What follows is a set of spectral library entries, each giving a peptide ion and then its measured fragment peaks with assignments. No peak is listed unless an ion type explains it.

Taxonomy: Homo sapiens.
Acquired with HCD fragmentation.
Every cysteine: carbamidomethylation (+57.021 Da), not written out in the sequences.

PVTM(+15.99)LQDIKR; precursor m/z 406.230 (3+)
158.093/2 <y1-NH3>
169.134/100 <a2>
173.129/8 <int. VT-CO>
175.120/60 <y1>
197.129/25 <b2>
201.124/7 <int. VT>
208.653/11 <y3++>
231.081/3 <int. TM(+15.99)-H2O>
233.133/3 <int. M(+15.99)L-CO>
242.150/2 <int. LQ>
242.187/3 <int. IK>
244.096/4 <int. QD>
249.091/27 <int. TM(+15.99)>
261.127/18 <int. M(+15.99)L>
280.167/6 <b3-H2O>
286.189/3 <y2-NH3>
298.177/16 <b3>
303.215/41 <y2>
321.682/2 <y5-NH3++>
330.199/2 <y5++>
357.177/3 <int. LQD>
362.176/6 <int. TM(+15.99)L>
381.215/6 <b4-CH4SO>
386.741/3 <y6++>
389.184/6 <int. M(+15.99)LQ>
399.273/2 <y3-NH3>
416.299/47 <y3>
427.201/4 <b4-H2O>
445.214/25 <b4>
478.783/12 <y8-CH4SO++>
510.781/8 <y8++>
513.315/4 <y4-H2O>
514.299/3 <y4-NH3>
530.302/3 <a5>
531.326/62 <y4>
558.302/2 <b5>
641.379/3 <y5-H2O>
642.360/21 <y5-NH3>
659.385/50 <y5>
755.445/3 <y6-NH3>
772.469/62 <y6>
855.512/13 <y7-CH4SO>
Certainty: 0.99